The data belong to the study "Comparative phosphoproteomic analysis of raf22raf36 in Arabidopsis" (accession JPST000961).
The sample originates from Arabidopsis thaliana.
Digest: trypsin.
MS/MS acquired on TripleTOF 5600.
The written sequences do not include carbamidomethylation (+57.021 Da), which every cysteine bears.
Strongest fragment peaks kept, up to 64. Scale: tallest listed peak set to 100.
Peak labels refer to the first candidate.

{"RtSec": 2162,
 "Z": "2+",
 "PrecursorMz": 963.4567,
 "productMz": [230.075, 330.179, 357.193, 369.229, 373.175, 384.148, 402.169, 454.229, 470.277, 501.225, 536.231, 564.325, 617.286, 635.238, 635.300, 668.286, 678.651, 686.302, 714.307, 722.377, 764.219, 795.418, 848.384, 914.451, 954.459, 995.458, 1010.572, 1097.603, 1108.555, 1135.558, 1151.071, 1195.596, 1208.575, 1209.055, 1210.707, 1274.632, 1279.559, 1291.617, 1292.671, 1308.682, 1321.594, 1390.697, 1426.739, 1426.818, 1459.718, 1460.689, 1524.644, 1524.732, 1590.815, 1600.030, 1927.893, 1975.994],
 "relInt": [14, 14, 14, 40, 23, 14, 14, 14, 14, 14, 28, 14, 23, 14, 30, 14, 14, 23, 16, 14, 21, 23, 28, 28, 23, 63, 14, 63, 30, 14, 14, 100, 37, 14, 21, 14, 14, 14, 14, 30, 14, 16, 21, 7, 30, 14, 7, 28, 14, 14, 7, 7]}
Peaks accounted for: 1195.60 = y_10 | 995.46 = y_8 | 1097.60 = y_10-H3PO4 | 369.23 = y_3 | 635.30 = y_5 | 1108.56 = y_9 | 1308.68 = y_11 | 1459.72 = b_14-H3PO4 | 536.23 = y_4 | 914.45 = prec-H3PO4^2 | 1524.73 = y_13 | 617.29 = y_5-H2O | 954.46 = prec-H2O^2 | 1210.71 = y_11-H3PO4 | 714.31 = b_7-NH3 | 1390.70 = b_13 | 230.08 = b_2 | 384.15 = b_4-H2O | 402.17 = b_4 | 1010.57 = y_9-H3PO4 | 1291.62 = b_12
First choice: NDTASEISLFNVVS(ph)PPR (confident)
Mods: phosphorylation on S14; Calculated monoisotopic mass: 1924.8932 Da; Bonds covered: 9 of 16; Precursor neutral mass: 1924.899 Da; Residues the ladder does not order: N1-D2, T3-A4, S5-E6, F10-V12, P15-R17